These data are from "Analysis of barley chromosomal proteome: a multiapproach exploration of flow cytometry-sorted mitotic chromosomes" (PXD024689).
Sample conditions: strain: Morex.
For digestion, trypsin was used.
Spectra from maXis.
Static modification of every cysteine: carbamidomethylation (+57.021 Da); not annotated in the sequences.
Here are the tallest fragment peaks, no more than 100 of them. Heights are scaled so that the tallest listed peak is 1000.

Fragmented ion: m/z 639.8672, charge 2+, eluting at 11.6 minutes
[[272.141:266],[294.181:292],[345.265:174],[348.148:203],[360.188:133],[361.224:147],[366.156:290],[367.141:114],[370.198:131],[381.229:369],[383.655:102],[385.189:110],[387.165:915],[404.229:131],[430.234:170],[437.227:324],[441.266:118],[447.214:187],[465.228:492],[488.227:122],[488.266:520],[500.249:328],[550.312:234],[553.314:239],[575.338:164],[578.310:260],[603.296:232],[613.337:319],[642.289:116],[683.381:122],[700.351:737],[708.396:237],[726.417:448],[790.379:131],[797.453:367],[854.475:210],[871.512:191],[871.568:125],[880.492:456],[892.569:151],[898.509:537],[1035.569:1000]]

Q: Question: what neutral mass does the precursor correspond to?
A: First m/z − 1.00728, then × 2: 1277.720 Da.

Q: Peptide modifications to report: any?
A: The answer is no.

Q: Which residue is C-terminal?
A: K, lysine.

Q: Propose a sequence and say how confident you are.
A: RDDIILATHPK [very high]

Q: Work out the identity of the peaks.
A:
b2+	272.14
y3+	381.23
b3+	387.17
b4+	500.25
y5+	553.31
b5+	613.34
b6+	726.42
b7+	797.45
b8-H2O+	880.49
y8+	892.57
b8+	898.51
b9+	1035.57

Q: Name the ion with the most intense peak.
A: m/z 1035.569 is assigned as b9+, that is, the first 9 residues (RDDIILATH), charge 1+.